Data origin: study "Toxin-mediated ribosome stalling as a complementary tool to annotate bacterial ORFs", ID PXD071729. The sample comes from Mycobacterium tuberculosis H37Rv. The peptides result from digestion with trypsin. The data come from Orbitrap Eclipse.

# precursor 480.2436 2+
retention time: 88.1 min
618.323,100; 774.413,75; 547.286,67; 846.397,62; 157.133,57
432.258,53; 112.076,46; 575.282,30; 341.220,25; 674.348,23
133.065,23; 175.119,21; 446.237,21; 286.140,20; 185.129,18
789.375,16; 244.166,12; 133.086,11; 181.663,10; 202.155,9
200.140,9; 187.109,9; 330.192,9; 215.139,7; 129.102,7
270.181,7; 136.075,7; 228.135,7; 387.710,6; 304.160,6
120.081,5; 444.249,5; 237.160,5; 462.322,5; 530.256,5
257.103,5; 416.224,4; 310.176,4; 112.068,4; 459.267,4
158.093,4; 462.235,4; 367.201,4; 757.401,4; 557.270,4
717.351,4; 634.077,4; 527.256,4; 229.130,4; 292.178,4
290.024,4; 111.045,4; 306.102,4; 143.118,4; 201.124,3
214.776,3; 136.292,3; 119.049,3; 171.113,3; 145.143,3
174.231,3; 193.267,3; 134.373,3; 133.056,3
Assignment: IGDVEAAER
Confidence: very high
Also possible: none
Modifications: none; Precursor error: +0.7 ppm; Bonds covered: 7 of 8; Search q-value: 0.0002; Source protein: Uncharacterized protein (Rv0613c, I6Y897); Position in protein: 377-385; Taxon: Mycobacterium tuberculosis; Observed mass: 958.473 Da; Order not shown by the fragments: none
Annotation: 846.397 is y8; 575.282 is y5; 674.348 is y6; 175.119 is y1; 446.237 is y4; 286.140 is b3; 789.375 is y7; 304.160 is y2; 158.093 is y1-NH3; 367.201 is b4-H2O; 557.270 is y5-H2O; 143.118 is a2; 171.113 is b2